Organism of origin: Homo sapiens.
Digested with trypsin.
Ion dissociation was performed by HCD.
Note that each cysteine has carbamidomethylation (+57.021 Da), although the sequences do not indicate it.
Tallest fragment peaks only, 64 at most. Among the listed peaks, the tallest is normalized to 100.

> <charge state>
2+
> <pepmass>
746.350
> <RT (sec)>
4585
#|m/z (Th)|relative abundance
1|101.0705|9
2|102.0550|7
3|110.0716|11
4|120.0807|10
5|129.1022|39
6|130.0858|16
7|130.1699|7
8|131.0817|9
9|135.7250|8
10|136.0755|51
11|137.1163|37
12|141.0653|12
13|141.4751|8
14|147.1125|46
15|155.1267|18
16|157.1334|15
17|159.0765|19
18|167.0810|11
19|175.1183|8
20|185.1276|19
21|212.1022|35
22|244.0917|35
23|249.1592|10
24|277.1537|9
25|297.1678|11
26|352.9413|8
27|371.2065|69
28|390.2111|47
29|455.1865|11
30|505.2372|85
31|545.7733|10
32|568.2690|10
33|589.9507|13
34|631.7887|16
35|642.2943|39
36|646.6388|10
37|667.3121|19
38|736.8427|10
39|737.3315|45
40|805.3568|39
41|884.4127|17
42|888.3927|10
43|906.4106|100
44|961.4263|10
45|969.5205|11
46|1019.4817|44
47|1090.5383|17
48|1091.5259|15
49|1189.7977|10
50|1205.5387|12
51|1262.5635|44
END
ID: GTAGDALTYHN[+0.9840]GWK - almost certain
Chemical formula: C66H94N18O22; Theoretical neutral mass: 1490.6790 Da; Share of listed intensity explained: 72%; Protein: Tenascin-N (TNN, Q9UQP3); Residues: 1196-1209; Taxon: Homo sapiens; Neutral mass: 1490.685 Da; Order not fixed by the main ion series: G1-T2, G12-W13
Fragment assignments:
906.4106  y7
505.2372  y4
136.0755  imm. Y
390.2111  y3
147.1125  y1
737.3315  p-H2O 2+
1019.4817  y8
1262.5635  y11
642.2943  y5
805.3568  y6
129.1022  y1-H2O
244.0917  internal AGD
212.1022  b3-H2O
185.1276  internal AL
667.3121  y12 2+
159.0765  b2
1090.5383  y9
631.7887  y11 2+
130.0858  y1-NH3
157.1334  internal AL-CO
141.0653  b2-H2O
1205.5387  y10
455.1865  b6-H2O
110.0716  imm. H
568.2690  b7-H2O
888.3927  y7-H2O
545.7733  y9 2+
131.0817  a2